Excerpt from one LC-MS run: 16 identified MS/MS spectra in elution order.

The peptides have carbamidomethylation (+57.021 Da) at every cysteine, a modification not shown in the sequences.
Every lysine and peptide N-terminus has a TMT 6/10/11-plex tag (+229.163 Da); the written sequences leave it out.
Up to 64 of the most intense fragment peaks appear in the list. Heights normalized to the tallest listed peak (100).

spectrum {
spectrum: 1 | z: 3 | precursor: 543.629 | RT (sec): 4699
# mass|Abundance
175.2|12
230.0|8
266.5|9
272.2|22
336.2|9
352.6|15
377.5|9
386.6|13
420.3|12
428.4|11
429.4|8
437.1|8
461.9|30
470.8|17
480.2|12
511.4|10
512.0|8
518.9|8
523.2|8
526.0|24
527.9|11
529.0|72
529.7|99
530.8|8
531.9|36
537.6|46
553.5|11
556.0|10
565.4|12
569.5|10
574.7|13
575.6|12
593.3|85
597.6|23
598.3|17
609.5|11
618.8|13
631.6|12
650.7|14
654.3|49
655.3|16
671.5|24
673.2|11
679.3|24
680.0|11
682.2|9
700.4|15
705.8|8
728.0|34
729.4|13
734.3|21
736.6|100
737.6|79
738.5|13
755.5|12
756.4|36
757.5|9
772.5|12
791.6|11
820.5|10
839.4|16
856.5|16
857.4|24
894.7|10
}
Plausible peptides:
1. YSLYTTGWRPR	near certain, 99%
Interpreted peaks: y1+ at 175.2; y2+ at 272.2; y5++ at 336.2; y6++ at 386.6; y3+ or y7-H2O++ at 428.4; y8++ at 518.9; p-H2O+++ at 537.6; b3+ at 593.3; y10++ at 618.8; b9++ at 679.3; b10++ at 728.0; b4+ at 756.4; b4+ isotope at 757.5; y6+ at 772.5; b5-H2O+ at 839.4; b5+ at 857.4

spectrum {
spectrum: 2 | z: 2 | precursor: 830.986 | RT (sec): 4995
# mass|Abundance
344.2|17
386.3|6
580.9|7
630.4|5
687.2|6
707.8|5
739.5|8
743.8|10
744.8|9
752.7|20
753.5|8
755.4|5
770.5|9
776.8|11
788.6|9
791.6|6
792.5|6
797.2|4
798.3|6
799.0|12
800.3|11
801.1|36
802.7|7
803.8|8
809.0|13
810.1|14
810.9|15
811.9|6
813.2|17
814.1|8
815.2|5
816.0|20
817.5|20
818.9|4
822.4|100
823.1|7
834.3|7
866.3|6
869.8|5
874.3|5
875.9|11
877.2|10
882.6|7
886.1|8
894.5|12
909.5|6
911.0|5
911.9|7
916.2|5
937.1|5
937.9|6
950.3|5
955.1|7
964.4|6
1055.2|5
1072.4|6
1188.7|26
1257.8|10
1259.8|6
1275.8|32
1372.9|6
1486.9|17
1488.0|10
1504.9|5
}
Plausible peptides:
1. RSPLTYGVGVLNR	near certain, 98%
Interpreted peaks: b1+ at 386.3; p-H2O++ at 822.4; y11+ at 1188.7; y12-H2O+ at 1257.8; b10+ at 1259.8; y12+ at 1275.8; b11+ at 1372.9; b12+ at 1486.9; b12+ isotope at 1488.0

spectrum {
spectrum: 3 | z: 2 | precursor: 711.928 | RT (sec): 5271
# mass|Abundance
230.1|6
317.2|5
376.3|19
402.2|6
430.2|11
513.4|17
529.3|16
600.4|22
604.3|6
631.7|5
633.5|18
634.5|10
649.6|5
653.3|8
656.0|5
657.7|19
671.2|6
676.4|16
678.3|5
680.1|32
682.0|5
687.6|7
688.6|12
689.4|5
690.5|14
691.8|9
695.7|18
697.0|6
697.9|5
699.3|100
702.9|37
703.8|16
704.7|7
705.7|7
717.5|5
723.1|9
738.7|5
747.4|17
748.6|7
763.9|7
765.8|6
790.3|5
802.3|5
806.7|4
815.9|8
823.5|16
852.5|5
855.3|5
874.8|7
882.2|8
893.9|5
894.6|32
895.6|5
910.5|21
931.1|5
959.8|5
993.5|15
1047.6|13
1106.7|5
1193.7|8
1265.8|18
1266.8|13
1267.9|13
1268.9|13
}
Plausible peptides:
1. SLVAFYHK	near certain, 99%
Interpreted peaks: b1+ at 317.2; y1+ at 376.3; a2+ at 402.2; b2+ at 430.2; y2+ at 513.4; b3+ at 529.3; b4+ at 600.4; y3+ at 676.4; p-H2O++ at 702.9; b5+ at 747.4; y4+ at 823.5; y5+ at 894.6; y5+ isotope at 895.6; b6+ at 910.5; y6+ at 993.5; b7+ at 1047.6; y7+ at 1106.7

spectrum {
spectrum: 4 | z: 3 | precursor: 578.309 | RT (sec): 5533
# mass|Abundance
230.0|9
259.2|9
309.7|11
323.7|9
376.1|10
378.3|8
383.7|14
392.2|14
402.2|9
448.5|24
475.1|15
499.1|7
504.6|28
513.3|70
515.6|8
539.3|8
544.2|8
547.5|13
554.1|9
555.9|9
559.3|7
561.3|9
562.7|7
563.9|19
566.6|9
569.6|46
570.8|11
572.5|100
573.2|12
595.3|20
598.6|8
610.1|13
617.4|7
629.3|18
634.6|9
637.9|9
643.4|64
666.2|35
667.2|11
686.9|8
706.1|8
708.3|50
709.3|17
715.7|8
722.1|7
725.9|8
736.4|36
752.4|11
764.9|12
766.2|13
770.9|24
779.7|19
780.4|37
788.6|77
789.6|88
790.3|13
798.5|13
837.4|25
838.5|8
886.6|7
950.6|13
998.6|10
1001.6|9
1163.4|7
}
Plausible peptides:
1. MREHLELFWSR	near certain, 99%
Interpreted peaks: b2++ at 259.2; b3++ at 323.7; b4++ at 392.2; b2-H2O+ at 499.1; b6++ at 513.3; y8++ at 544.2; b7++ at 569.6; p-H2O+++ at 572.5; y4+ at 595.3; b3-NH3+ at 629.3; b8++ at 643.4; y10++ at 686.9; y5+ at 708.3; y5+ isotope at 709.3; b9++ at 736.4; b10-H2O++ at 770.9; b10++ at 780.4; y6+ at 837.4; y6+ isotope at 838.5; y7+ at 950.6

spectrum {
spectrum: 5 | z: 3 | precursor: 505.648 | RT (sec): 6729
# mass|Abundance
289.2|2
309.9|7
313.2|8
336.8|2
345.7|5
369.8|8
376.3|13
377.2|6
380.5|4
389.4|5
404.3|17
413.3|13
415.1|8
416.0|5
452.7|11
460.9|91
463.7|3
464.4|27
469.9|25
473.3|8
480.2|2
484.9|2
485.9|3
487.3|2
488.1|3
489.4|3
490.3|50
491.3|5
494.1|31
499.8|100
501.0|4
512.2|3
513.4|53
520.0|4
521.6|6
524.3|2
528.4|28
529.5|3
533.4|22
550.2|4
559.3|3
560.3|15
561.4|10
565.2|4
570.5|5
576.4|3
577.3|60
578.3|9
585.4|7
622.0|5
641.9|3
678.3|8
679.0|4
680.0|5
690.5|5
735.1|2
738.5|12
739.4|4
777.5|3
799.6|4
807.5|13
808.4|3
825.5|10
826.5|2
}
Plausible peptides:
1. GAGLPLSLSNK	near certain, 99%
Interpreted peaks: b5++ at 313.2; y1+ at 376.3; y5++ at 389.4; b7-H2O++ at 404.3; b7++ at 413.3; b8-H2O++ at 460.9; b8++ at 469.9; y2-NH3+ at 473.3; y2+ at 490.3; y2+ isotope at 491.3; y7++ at 494.1; p-H2O+++ at 499.8; b9++ at 513.4; b4+ at 528.4; b4+ isotope at 529.5; y3-H2O+ at 559.3; y3-NH3+ at 560.3; y3+ at 577.3; y3+ isotope at 578.3; y4+ at 690.5; b6+ at 738.5; b6+ isotope at 739.4; y5+ at 777.5; b7-H2O+ at 807.5; b7-H2O+ isotope at 808.4; b7+ at 825.5; b7+ isotope at 826.5

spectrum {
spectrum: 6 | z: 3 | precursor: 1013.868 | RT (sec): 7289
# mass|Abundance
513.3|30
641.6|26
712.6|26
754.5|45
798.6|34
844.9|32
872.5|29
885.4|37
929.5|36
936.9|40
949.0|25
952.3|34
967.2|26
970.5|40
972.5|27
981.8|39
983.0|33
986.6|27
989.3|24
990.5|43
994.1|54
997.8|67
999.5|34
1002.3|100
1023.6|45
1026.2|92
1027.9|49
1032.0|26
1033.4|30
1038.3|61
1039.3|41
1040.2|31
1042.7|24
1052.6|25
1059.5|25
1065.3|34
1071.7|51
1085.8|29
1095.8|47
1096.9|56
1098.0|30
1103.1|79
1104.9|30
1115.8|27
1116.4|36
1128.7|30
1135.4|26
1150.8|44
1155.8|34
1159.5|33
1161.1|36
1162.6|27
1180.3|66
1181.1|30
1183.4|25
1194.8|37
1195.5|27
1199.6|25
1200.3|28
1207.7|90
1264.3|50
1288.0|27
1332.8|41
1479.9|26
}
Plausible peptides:
1. LAHEFLQNFCAGNQQNQALLHK	very likely, 90%
Interpreted peaks: y2+ at 513.3; y14++ at 929.5; y15++ at 986.6; b16-H2O++ at 1042.7; y7+ at 1052.6; b17++ at 1115.8; y8-H2O+ at 1162.6; b19++ at 1207.7; b20++ at 1264.3; b21++ at 1332.8; y11+ at 1479.9

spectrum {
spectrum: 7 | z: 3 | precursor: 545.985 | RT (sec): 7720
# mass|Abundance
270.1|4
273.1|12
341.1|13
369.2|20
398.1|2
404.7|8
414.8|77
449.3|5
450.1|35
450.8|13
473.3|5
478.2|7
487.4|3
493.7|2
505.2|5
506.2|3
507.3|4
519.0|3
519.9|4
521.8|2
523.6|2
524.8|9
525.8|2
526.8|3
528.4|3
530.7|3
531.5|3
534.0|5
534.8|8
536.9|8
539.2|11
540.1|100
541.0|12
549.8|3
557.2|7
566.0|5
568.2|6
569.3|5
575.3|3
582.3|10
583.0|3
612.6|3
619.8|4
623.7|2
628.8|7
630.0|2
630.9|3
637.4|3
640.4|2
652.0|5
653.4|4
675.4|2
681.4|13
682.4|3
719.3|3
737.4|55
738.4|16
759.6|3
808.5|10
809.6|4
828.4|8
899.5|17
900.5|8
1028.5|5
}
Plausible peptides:
1. LPQLM[Oxidation]APTPPGLR	near certain, 99%
Interpreted peaks: y7++ at 369.2; y8++ at 404.7; b5++ at 414.8; b6++ at 450.1; y9++ at 478.2; y10++ at 534.8; y5+ at 539.2; p-H2O+++ at 540.1; b3+ at 568.2; y6+ at 640.4; b4+ at 681.4; b4+ isotope at 682.4; y7+ at 737.4; y7+ isotope at 738.4; y8+ at 808.5; y8+ isotope at 809.6; b5+ at 828.4; b6+ at 899.5; b6+ isotope at 900.5

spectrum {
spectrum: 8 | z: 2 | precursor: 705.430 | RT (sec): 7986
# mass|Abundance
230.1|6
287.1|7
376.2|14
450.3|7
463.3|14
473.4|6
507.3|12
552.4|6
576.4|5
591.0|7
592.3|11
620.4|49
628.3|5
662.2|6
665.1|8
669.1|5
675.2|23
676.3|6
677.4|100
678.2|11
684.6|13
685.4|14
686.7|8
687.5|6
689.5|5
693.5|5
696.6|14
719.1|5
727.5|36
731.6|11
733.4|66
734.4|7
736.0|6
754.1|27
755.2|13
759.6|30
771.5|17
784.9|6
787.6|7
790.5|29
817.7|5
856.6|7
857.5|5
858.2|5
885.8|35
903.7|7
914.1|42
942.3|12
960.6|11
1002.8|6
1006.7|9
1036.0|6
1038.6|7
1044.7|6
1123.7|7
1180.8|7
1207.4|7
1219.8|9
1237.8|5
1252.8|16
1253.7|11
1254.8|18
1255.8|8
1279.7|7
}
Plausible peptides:
1. GYGILPGFK	near certain, 99%
Interpreted peaks: b1+ at 287.1; y1+ at 376.2; b2+ at 450.3; b3+ at 507.3; b4+ at 620.4; y4+ at 677.4; y4+ isotope at 678.2; p-H2O++ at 696.6; b5+ at 733.4; b5+ isotope at 734.4; y5+ at 790.5; y6+ at 903.7; y7+ at 960.6; y8+ at 1123.7

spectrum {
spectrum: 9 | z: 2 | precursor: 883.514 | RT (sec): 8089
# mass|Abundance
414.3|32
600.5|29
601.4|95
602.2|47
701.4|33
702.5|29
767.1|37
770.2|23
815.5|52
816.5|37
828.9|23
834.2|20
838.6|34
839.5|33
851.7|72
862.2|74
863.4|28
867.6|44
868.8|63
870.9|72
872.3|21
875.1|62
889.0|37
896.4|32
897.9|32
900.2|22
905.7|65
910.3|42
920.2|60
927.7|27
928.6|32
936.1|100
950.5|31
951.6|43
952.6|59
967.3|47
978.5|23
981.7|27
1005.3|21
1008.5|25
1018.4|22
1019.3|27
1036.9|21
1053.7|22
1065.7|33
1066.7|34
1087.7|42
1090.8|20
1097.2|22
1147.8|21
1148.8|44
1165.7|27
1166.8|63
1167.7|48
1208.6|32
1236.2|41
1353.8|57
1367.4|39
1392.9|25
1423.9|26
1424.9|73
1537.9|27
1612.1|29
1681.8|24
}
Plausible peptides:
1. IAWTHITIPESLR	near certain, 99%
Interpreted peaks: b2+ at 414.3; b3+ at 600.5; y5+ at 601.4; y5+ isotope at 602.2; b4+ at 701.4; y7+ at 815.5; b5+ at 838.6; y8+ at 928.6; b6+ at 951.6; y9+ at 1065.7; b8-H2O+ at 1147.8; b8+ at 1165.7; y10+ at 1166.8; y10+ isotope at 1167.7; y12+ at 1423.9

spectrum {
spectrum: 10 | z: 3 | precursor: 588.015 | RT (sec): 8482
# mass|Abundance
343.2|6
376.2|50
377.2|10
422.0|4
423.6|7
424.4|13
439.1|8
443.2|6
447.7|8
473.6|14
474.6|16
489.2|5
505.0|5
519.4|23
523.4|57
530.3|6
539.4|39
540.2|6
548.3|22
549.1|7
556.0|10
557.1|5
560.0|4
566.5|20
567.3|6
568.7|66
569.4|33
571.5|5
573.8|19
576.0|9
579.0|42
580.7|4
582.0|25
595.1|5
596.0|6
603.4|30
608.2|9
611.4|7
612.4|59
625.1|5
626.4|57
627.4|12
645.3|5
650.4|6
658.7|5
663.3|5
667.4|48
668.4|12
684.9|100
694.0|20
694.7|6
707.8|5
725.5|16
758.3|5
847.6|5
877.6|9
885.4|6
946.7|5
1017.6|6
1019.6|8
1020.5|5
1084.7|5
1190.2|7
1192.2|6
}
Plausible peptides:
1. IPQVPLCVSYK	near certain, 99%
Interpreted peaks: b1+ at 343.2; y1+ at 376.2; y1+ isotope at 377.2; y5++ at 443.2; b7++ at 519.4; y2+ at 539.4; y2+ isotope at 540.2; y7++ at 548.3; b8++ at 568.7; p-H2O+++ at 582.0; b9-H2O++ at 603.4; y3-H2O+ at 608.2; b9++ at 612.4; y3+ at 626.4; y3+ isotope at 627.4; b4-NH3+ at 650.4; b4+ at 667.4; b4+ isotope at 668.4; b10-H2O++ at 684.9; b10++ at 694.0; y4+ at 725.5; b6+ at 877.6; y5+ at 885.4; b7-H2O+ at 1019.6; b7-H2O+ isotope at 1020.5

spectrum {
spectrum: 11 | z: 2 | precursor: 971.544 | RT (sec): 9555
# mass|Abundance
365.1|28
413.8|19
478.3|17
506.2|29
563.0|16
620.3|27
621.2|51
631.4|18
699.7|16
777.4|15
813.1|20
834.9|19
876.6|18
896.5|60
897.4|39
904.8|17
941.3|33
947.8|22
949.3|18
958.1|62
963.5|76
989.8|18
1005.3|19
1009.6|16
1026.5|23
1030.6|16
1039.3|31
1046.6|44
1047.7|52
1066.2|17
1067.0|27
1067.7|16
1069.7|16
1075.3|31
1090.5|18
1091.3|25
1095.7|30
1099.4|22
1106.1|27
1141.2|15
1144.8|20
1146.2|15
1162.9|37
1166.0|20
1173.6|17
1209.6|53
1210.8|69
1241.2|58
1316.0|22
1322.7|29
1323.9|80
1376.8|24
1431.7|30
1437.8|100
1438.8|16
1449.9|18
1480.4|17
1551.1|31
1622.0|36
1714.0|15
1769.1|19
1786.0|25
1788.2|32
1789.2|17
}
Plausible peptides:
1. YINLYGLQQQGIFR	very likely, 90%
Interpreted peaks: a1+ at 365.1; a2+ at 478.3; b2+ at 506.2; y5+ or b3+ at 620.3; y7+ at 876.6; b5+ at 896.5; b5+ isotope at 897.4; p-NH3++ at 963.5; y9+ at 1046.6; y10+ at 1209.6; y11+ or b9+ at 1322.7

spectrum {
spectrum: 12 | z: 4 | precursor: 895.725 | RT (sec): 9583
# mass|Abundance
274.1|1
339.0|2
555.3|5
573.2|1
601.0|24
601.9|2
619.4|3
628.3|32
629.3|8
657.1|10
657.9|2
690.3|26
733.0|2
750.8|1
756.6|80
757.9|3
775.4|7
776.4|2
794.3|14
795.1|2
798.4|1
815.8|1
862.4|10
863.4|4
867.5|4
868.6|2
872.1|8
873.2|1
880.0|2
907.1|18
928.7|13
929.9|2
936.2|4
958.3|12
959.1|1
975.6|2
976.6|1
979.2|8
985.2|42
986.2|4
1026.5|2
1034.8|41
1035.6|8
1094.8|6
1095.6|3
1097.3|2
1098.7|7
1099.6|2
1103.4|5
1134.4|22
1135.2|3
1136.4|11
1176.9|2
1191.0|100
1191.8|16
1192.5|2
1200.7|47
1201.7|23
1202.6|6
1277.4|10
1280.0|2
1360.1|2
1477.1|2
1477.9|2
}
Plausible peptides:
1. CTATNAAGTTQSHVLLLVQALPQISM[Oxidation]PQEVR	near certain, 99%
Interpreted peaks: y10++ at 601.0; y5+ at 628.3; y5+ isotope at 629.3; y6+ at 775.4; y6+ isotope at 776.4; y7+ at 862.4; y7+ isotope at 863.4; b15++ at 872.1; b16++ at 928.7; b17++ at 985.2; b18++ at 1034.8; b19++ at 1098.7; b20++ at 1134.4; b21++ at 1191.0; y10+ at 1200.7; b24++ at 1360.1; b26++ at 1477.1

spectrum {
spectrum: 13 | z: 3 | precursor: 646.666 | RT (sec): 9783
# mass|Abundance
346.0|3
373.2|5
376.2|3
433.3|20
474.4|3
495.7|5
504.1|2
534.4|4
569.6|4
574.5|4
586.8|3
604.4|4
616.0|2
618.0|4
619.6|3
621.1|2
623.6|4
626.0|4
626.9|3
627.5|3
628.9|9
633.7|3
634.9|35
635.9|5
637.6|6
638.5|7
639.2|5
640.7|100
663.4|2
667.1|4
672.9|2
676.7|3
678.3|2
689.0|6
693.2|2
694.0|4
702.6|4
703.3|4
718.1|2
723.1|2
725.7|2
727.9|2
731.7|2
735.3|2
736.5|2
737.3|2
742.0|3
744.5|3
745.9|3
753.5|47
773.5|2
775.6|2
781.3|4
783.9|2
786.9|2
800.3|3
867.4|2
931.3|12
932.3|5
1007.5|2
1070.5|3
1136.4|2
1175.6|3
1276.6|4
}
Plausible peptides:
1. FM[Oxidation]FEMPFTQTGK	very likely, 95%
Interpreted peaks: y1+ at 376.2; y2+ at 433.3; y3+ at 534.4; p-H2O+++ at 640.7; b10++ at 753.5; y11++ at 781.3; b4+ at 800.3; b5+ at 931.3; b5+ isotope at 932.3; y7+ at 1007.5; b7+ at 1175.6; b8+ at 1276.6

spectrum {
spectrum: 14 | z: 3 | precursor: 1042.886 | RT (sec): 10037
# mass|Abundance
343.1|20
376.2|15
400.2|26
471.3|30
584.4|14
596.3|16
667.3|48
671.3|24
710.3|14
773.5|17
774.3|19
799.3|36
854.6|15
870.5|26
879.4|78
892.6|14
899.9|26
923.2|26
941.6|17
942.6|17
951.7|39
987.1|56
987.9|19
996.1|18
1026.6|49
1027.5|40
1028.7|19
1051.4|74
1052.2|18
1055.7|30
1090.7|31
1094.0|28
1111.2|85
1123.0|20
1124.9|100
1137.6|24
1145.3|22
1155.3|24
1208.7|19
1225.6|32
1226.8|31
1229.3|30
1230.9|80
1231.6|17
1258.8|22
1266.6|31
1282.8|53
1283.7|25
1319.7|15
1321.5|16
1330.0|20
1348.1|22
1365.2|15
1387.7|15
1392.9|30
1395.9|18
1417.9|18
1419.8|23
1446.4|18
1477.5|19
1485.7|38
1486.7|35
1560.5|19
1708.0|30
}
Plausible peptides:
1. LGALSGAAALGFASYGAHGAQFPDAYGK	near certain, 99%
Interpreted peaks: b1+ at 343.1; y1+ at 376.2; b2+ at 400.2; b3+ at 471.3; b4+ at 584.4; y3+ at 596.3; y4+ at 667.3; b5+ at 671.3; y11++ or b6-H2O+ at 710.3; y13++ at 774.3; b7+ at 799.3; b17++ at 854.6; b8+ at 870.5; y6+ at 879.4; y15++ at 899.9; b18++ at 923.2; b9+ at 941.6; b19++ at 951.7; b20++ at 987.1; y7+ at 1026.6; y7+ isotope at 1027.5; b21++ at 1051.4; y19++ at 1094.0; b22++ at 1124.9; y8-NH3+ at 1137.6; y9+ at 1225.6; b24++ at 1230.9; b12+ at 1258.8; b25++ at 1266.6; y10+ at 1282.8; y10+ isotope at 1283.7; y25-H2O++ at 1319.7; b26++ at 1348.1; y27++ at 1392.9; y11+ at 1419.8; b17+ at 1708.0

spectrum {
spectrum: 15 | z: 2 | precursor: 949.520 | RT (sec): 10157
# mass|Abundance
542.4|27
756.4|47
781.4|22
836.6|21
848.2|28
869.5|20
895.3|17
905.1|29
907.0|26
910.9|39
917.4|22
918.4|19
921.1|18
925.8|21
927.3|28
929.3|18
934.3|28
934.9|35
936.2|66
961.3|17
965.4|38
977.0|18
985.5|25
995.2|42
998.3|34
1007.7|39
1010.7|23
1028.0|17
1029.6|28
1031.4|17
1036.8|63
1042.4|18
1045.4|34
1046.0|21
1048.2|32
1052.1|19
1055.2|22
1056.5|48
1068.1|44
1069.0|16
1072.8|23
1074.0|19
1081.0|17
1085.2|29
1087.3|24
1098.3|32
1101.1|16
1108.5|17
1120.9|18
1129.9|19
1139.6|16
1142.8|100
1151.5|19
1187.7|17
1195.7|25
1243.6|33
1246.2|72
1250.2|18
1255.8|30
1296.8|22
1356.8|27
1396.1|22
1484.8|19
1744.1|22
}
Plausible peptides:
1. ALQLCTLLPYYSAR	very likely, 90%
Interpreted peaks: b3+ at 542.4; y6+ at 756.4; y7+ at 869.5; b7+ at 1029.6; b8+ at 1142.8; y10+ at 1243.6; y11+ at 1356.8; y12+ at 1484.8

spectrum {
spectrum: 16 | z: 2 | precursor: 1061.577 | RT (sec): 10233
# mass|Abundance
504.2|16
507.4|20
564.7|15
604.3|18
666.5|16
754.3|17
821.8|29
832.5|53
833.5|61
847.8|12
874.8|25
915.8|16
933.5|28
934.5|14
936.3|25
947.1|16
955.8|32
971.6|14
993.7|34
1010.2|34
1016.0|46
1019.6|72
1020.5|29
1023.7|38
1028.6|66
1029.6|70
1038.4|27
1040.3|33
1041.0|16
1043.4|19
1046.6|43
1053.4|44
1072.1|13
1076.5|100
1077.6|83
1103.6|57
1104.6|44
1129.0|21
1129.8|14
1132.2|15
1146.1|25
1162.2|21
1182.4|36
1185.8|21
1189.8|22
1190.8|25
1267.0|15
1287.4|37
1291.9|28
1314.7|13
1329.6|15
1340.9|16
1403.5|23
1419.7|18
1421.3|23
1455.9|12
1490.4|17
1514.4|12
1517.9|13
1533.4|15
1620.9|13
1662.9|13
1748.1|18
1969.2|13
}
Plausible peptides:
1. AMASLETIGPLMNGMK	very likely, 90%
Interpreted peaks: y2+ at 507.4; b6+ at 832.5; b7+ at 933.5; b7+ isotope at 934.5; y7+ at 1019.6; y7+ isotope at 1020.5; b8-H2O+ at 1028.6; b8+ at 1046.6; y8+ at 1076.5; y8+ isotope at 1077.6; b9+ at 1103.6; b9+ isotope at 1104.6; y9+ at 1189.8; y11+ at 1419.7

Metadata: The sample comes from Homo sapiens. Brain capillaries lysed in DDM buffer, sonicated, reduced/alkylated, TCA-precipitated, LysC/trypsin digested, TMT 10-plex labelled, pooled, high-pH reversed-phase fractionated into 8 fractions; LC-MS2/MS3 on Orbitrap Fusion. Enzyme used for proteolysis: trypsin. Run on Orbitrap Fusion, fragmented with CID. Fragment masses are of low resolution, good to about 0.5 m/z.